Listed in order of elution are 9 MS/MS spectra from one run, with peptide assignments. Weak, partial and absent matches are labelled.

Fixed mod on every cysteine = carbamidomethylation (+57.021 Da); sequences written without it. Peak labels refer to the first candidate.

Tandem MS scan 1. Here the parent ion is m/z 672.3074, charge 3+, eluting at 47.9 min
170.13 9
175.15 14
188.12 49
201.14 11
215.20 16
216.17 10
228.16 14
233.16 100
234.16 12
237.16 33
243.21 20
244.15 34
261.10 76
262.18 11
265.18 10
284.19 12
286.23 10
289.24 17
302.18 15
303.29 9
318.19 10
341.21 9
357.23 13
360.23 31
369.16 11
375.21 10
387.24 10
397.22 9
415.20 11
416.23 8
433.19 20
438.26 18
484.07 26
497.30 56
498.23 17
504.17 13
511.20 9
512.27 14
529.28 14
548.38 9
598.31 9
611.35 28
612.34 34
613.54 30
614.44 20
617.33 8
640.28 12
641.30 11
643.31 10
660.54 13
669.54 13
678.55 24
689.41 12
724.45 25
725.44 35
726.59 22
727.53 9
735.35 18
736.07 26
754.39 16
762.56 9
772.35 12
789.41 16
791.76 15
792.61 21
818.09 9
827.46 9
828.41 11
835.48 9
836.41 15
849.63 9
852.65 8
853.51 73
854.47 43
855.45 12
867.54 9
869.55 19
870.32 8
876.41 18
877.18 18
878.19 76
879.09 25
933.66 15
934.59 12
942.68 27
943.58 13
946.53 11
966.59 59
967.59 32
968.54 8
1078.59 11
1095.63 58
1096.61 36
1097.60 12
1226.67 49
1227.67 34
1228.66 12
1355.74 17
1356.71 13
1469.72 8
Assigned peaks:
y(1)	175.15
y(2)	289.24
y(3)	360.23
y(4)	497.30
y(5)	612.34
y(6)	725.44
y(7)	853.51
y(8)	966.59
y(8) 2+	484.07
y(9)	1095.63
y(9) 2+	548.38
y(10)	1226.67
y(11)	1355.74
y(11) 2+	678.55
y(12)	1469.72
y(12) 2+	735.35
y(14) 2+	849.63
y(15) 2+	878.19
y(16) 2+	942.68
b(2)	261.10
b(3)	318.19
b(4)	433.19
b(7)	789.41
b(14) 2+	828.41
y(7)-H2O	835.48
y(9)-NH3	1078.59
b(4)-H2O	415.20
b(6)-NH3	643.31
b(7)-NH3	772.35
a(2)	233.16
y(4) isotope	498.23
y(7) isotope	854.47
y(8) isotope	967.59
y(9) isotope	1096.61
y(10) isotope	1227.67
y(11) isotope	1356.71
Proposed sequence: MEGDLNEMEIQLS(fo)HANR - 90%
Chemical formula: C81H131N25O31S2 | Matched intensity: 54%

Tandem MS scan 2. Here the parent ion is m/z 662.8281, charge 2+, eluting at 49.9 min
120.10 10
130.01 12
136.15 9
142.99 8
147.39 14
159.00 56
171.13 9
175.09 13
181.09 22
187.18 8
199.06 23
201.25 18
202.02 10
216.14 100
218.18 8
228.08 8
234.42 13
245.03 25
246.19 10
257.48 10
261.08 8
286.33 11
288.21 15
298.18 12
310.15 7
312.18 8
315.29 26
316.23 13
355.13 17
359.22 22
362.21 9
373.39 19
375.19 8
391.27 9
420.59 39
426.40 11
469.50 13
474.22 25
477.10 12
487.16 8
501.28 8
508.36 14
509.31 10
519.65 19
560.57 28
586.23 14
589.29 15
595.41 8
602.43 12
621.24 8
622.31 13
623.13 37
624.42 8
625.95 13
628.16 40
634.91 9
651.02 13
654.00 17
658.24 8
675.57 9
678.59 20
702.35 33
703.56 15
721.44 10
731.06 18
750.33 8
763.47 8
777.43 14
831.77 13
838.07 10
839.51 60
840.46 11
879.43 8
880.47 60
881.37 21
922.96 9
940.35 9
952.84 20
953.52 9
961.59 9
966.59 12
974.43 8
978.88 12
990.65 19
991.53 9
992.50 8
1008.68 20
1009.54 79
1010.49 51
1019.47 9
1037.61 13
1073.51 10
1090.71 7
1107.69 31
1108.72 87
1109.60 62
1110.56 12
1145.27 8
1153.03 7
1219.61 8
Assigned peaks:
y(1)	175.09
y(2)	288.21
y(3)	359.22
y(4)	474.22
y(5)	589.29
y(6)	702.35
y(7)	839.51
y(7) 2+	420.59
b(2)	245.03
b(5)	623.13
b(5) 2+	312.18
b(3)-H2O	355.13
b(9)-H2O	1019.47
prec-H2O 2+	654.00
y(7) isotope	840.46
Proposed sequence: (fo)-DTQIHLDDALR - 25% / (fo)-DTQLHLDDALR - 25% / (fo)-DTQLHLDDAIR - 25% / DT(fo)QIHLDDALR - 5%

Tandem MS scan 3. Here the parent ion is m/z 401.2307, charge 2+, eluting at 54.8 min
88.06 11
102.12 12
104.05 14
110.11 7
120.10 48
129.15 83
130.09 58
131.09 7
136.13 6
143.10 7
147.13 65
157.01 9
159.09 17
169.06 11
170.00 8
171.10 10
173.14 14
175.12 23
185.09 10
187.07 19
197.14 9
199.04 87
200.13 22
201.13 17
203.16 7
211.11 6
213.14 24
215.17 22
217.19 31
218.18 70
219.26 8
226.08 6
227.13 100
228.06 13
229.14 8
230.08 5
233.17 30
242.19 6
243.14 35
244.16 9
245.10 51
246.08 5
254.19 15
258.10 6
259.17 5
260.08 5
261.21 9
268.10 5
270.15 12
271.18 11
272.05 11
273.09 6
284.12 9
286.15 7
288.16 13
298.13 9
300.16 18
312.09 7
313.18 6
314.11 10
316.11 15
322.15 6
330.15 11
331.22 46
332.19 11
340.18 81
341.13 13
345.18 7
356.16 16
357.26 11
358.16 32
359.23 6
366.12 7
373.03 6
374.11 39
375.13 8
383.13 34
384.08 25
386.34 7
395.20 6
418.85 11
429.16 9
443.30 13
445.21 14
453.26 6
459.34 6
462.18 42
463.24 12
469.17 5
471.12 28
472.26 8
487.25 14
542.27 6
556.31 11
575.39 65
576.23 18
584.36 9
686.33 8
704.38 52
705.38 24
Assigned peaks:
y(1)	147.13
y(2)	218.18
y(3)	331.22
y(4)	462.18
y(5)	575.39
y(5) 2+	288.16
y(6)	704.38
b(2)	227.13
b(3)	340.18
b(4)	471.12
b(5)	584.36
y(1)-H2O	129.15
y(4)-NH3	445.21
b(3)-H2O	322.15
b(4)-H2O	453.26
a(2)	199.04
a(3)	312.09
imm. M	104.05
y(4) isotope	463.24
b(4) isotope	472.26
y(5) isotope	576.23
y(6) isotope	705.38
Proposed sequence: PEIMLAK - 99%
Chemical formula: C36H64N8O10S | Matched intensity: 44%

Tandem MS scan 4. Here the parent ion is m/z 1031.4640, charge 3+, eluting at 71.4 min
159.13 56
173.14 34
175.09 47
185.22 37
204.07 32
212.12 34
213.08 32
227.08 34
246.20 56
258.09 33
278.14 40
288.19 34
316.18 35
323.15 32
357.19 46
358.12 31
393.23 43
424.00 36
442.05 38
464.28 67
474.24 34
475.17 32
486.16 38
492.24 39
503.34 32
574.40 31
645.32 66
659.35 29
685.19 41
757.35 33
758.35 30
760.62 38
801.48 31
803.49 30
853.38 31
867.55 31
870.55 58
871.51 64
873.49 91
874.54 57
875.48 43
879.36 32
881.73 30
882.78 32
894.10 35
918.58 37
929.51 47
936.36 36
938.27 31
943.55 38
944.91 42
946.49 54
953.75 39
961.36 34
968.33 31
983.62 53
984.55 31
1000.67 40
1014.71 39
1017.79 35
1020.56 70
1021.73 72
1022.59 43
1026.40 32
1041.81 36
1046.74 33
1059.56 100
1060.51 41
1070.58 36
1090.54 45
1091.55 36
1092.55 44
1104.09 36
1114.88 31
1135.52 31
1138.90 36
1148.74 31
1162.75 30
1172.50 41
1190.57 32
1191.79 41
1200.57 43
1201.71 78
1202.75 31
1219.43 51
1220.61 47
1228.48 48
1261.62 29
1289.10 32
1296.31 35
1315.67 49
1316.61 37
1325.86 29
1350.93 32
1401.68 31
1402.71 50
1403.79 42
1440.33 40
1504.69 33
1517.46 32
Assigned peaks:
y(2)	246.20
y(3)	393.23
y(4)	464.28
y(7)	870.55
y(8)	983.62
y(10)	1200.57
y(12)	1401.68
b(9)	1059.56
b(10)	1190.57
b(11)	1261.62
b(12) 2+	659.35
b(8) or b(17) 2+	946.49
y(8) isotope	984.55
b(9) isotope	1060.51
Proposed sequence: MKEEEVEALMAGQEDSNGCINYEAFVK with an M+1 precursor - 50% / MKEEEVEALMAGQEDSN(deam)GCINYEAFVK - 30%
Deamidation and a 13C precursor both add about 1 Da.

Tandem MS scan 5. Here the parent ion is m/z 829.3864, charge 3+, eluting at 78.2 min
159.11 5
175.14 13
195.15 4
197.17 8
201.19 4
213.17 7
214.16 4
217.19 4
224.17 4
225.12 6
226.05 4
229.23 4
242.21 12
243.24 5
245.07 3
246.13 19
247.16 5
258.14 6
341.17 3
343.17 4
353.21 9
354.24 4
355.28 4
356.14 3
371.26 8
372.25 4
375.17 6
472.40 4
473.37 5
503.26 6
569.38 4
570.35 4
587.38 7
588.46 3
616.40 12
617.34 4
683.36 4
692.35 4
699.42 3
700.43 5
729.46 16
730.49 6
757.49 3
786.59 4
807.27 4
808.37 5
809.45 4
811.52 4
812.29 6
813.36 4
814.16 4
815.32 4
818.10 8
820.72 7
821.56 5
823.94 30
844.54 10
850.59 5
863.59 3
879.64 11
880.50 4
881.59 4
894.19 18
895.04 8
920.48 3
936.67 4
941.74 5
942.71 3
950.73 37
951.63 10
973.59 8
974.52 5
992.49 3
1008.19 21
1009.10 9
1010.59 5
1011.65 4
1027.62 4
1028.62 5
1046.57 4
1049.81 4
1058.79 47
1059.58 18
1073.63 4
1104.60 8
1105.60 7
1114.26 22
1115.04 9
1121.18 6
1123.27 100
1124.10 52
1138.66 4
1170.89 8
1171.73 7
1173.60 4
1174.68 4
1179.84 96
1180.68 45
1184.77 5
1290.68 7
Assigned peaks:
y(1)	175.14
y(2)	246.13
y(3)	375.17
y(4)	503.26
y(5)	616.40
y(6)	729.46
y(7)	844.54
y(8)	973.59
y(9)	1104.60
y(14) 2+	850.59
y(15) 2+	894.19
y(16) 2+	950.73
y(17) 2+	1008.19
y(18) 2+	1058.79
y(19) 2+	1123.27
y(20) 2+	1179.84
b(2)	242.21
b(3)	371.26
b(4)	472.40
b(5)	587.38
b(6)	700.43
b(9)	1046.57
b(10)	1174.68
b(13) 2+	757.49
b(15) 2+	879.64
b(17) 2+	992.49
b(19) 2+	1121.18
y(19)-H2O 2+	1114.26
b(2)-H2O	224.17
b(3)-H2O	353.21
b(5)-NH3	570.35
b(5) isotope	588.46
y(5) isotope	617.34
y(6) isotope	730.49
y(8) isotope	974.52
y(9) isotope	1105.60
Proposed sequence: KLETDISQMQGEMEDILQEAR, carrying a sodium ion in place of a proton (+21.982 Da) at an undetermined site - 90%

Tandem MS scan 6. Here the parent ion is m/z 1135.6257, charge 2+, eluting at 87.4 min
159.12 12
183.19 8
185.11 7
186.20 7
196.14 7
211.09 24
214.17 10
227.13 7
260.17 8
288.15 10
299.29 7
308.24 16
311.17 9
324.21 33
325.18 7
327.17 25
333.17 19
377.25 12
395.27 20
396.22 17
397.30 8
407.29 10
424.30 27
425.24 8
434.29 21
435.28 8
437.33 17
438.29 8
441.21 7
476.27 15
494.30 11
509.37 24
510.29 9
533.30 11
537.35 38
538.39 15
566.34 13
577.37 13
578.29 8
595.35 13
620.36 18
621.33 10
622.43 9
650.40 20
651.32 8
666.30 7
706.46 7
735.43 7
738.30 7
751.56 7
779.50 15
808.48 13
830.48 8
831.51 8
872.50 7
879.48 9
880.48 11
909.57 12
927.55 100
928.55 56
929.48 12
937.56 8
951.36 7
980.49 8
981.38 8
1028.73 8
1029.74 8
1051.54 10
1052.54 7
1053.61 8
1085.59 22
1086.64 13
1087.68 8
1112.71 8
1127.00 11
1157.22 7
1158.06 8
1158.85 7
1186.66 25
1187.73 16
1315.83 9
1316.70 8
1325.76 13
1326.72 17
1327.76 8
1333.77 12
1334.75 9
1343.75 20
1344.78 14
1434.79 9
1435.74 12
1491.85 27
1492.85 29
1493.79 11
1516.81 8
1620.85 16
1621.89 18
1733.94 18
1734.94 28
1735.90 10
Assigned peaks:
y(2)	333.17
y(3)	434.29
y(4)	533.30
y(5)	620.36
y(7)	830.48
y(8)	927.55
y(9)	1028.73
y(10)	1085.59
y(11)	1186.66
y(12)	1333.77
y(13)	1434.79
y(14)	1491.85
y(15)	1620.85
y(16)	1733.94
y(18) 2+	980.49
b(2)	214.17
b(3)	311.17
b(4)	424.30
b(5)	537.35
b(6)	650.40
b(7)	779.50
b(9)	937.56
b(13)	1343.75
b(2)-H2O	196.14
b(4)-NH3	407.29
b(13)-H2O	1325.76
b(13)-NH3	1326.72
a(5)	509.37
a(7)	751.56
a(8)	808.48
a(9) or y(8)-H2O	909.57
imm. W	159.12
b(4) isotope	425.24
y(3) isotope	435.28
b(5) isotope	538.39
b(6) isotope	651.32
y(8) isotope	928.55
y(10) isotope	1086.64
y(11) isotope	1187.73
b(13)-NH3 isotope	1327.76
y(12) isotope	1334.75
b(13) isotope	1344.78
y(14) isotope	1492.85
y(15) isotope	1621.89
Proposed sequence: (fo)-GKPLILEGTFTGTPPISVTWK - 80% / GK(fo)PLILEGTFTGTPPISVTWK - 10%
Localization is not certain.

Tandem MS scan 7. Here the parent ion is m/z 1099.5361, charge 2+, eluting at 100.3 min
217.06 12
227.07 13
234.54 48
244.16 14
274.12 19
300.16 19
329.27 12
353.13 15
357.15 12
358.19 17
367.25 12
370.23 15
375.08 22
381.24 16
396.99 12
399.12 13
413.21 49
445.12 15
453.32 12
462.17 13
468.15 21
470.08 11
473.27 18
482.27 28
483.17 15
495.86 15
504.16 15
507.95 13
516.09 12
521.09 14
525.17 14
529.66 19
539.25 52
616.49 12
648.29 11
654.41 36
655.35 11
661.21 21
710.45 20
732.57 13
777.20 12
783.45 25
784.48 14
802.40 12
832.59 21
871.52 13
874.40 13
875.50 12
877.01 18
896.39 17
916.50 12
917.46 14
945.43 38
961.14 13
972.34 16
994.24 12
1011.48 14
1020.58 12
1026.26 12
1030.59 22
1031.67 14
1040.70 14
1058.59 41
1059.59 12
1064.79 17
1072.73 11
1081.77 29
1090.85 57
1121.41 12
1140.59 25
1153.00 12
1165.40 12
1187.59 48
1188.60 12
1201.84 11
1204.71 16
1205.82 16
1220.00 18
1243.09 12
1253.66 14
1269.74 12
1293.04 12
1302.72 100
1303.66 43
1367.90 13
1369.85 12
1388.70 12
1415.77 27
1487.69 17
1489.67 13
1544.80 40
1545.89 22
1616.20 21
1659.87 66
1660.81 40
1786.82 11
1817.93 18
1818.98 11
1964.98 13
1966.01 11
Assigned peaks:
y(3)	381.24
y(4)	482.27
y(5)	539.25
y(6)	654.41
y(7)	783.45
y(8)	896.39
y(9)	1011.48
y(10)	1140.59
y(11)	1253.66
b(3)	413.21
b(5)	661.21
b(7)	832.59
b(8)	945.43
b(9)	1058.59
b(10)	1187.59
b(11)	1302.72
b(12)	1415.77
b(13)	1544.80
b(14)	1659.87
b(16)	1817.93
b(17)	1964.98
b(9)-H2O	1040.70
a(8)	917.46
prec-H2O 2+	1090.85
y(6) isotope	655.35
y(7) isotope	784.48
b(9) isotope	1059.59
b(10) isotope	1188.60
b(11) isotope	1303.66
b(13) isotope	1545.89
b(14) isotope	1660.81
b(16) isotope	1818.98
b(17) isotope	1966.01
Proposed sequence: (fo)-RLDFTGNLIEDIEDGTFSK - 60%

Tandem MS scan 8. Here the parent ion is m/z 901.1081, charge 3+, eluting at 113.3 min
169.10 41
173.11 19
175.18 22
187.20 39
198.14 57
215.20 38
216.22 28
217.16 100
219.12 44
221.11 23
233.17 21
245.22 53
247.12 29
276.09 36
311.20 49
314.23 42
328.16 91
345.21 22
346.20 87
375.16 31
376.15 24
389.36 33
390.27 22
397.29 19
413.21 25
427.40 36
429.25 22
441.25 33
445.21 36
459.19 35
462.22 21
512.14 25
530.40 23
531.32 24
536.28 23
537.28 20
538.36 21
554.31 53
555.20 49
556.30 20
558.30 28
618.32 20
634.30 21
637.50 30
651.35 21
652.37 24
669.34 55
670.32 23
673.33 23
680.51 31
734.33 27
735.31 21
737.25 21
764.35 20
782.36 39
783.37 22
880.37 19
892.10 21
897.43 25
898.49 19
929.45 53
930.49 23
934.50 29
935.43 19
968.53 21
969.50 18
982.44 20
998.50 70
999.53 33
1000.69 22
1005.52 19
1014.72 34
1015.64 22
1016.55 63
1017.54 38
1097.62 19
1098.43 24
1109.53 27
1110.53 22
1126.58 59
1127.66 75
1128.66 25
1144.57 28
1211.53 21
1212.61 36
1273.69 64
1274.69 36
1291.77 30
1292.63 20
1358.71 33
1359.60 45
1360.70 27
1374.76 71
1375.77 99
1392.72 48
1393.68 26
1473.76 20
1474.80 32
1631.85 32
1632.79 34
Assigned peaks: none made
Proposed sequence: unidentified

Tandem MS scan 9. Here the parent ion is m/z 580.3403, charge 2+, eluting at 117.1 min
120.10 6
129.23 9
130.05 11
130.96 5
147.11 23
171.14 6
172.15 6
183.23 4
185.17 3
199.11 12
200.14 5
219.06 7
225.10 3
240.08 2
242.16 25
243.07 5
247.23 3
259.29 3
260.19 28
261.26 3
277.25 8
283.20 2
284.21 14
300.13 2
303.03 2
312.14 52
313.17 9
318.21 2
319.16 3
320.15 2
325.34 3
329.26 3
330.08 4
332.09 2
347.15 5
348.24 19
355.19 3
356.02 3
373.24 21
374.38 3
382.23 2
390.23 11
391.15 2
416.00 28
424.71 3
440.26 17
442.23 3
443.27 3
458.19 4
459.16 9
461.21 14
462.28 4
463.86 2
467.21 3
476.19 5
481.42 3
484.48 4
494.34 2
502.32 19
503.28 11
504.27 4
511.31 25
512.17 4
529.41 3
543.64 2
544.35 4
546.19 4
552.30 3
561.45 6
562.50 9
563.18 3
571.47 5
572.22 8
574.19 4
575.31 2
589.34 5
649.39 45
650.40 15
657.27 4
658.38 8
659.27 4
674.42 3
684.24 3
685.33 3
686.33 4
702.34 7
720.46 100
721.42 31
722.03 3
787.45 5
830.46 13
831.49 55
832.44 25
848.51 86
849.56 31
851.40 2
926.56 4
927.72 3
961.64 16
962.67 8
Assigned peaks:
y(1)	147.11
y(2)	260.19
y(3)	373.24
y(4)	502.32
y(5)	649.39
y(6)	720.46
y(7)	848.51
y(8)	961.64
b(2)	199.11
b(3)	312.14
b(4)	440.26
b(5)	511.31
b(6)	658.38
b(7)	787.45
y(1)-NH3	130.05
y(2)-H2O	242.16
y(7)-H2O	830.46
y(7)-NH3	831.49
b(5)-NH3	494.34
a(2)	171.14
a(3)	284.21
imm. F	120.10
y(3) isotope	374.38
b(5) isotope	512.17
y(5) isotope	650.40
b(6) isotope	659.27
y(6) isotope	721.42
y(7)-NH3 isotope	832.44
y(7) isotope	849.56
y(8) isotope	962.67
Proposed sequence: (fo)-GLLQAFELLK - 90%
Chemical formula: C55H90N12O15 | Matched intensity: 67%

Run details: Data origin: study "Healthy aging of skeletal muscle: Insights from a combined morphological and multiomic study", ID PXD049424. Sample source (organism): Homo sapiens. Experimental condition: material: skeletal muscle biopsy; clinical group: healthy (no neuromuscular disorder); extract: whole tissue protein lysate, tryptic digest. Proteins were subjected to digestion with trypsin. Spectra were recorded on Orbitrap Fusion Lumos using HCD fragmentation. The fragment scans are low resolution (about ±0.5 m/z).